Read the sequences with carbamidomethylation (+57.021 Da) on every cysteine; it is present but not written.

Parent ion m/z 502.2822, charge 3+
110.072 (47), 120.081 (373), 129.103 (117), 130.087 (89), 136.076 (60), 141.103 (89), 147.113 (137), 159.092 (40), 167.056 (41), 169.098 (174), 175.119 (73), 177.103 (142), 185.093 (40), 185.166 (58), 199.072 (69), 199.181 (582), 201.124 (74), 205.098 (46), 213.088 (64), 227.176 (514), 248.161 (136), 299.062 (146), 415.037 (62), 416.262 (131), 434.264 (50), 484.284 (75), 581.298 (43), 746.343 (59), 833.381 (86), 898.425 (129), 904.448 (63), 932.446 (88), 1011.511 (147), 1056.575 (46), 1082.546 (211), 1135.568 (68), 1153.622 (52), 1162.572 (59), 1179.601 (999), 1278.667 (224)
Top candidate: LLVPAINVNDSVTK + a sodium ion in place of a proton (+21.982 Da) (site open)
Estimated probability: 90%
Protein match: Adenosylhomocysteinase (SMACR_03032, A0A8S8ZTV9)
Marked peaks:
110.072 47 unknown
120.081 373 unknown
129.103 117 y1-H2O
130.087 89 y1-NH3
136.076 60 unknown
141.103 89 int PA-CO
147.113 137 y1
159.092 40 unknown
167.056 41 unknown
169.098 174 int PA
175.119 73 unknown
177.103 142 unknown
185.093 40 unknown
185.166 58 unknown
199.072 69 unknown
199.181 582 a2
201.124 74 int VT
205.098 46 unknown
213.088 64 unknown
227.176 514 b2
248.161 136 y2
299.062 146 unknown
415.037 62 unknown
416.262 131 unknown
434.264 50 y4
484.284 75 unknown
581.298 43 y11-H2O++
746.343 59 unknown
833.381 86 unknown
898.425 129 y8
904.448 63 unknown
932.446 88 unknown
1011.511 147 y9
1056.575 46 unknown
1082.546 211 y10
1135.568 68 unknown
1153.622 52 unknown
1162.572 59 y11-NH3
1179.601 999 y11
1278.667 224 y12

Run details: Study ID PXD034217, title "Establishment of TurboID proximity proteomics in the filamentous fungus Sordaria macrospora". Species: Sordaria macrospora. Conditions of this sample: material: mycelium; medium: Sordaria Westergaard's medium with 50 nM biotin and 40 mg/L arginine; time: 4 days growth; treatment: biotin boost 10 µM, 30 min; extract: biotin affinity purification (Strep-Tactin). The digesting enzyme was trypsin. Data acquired on Q Exactive HF. The software merged each recognised isotope cluster into one peak at charge 1.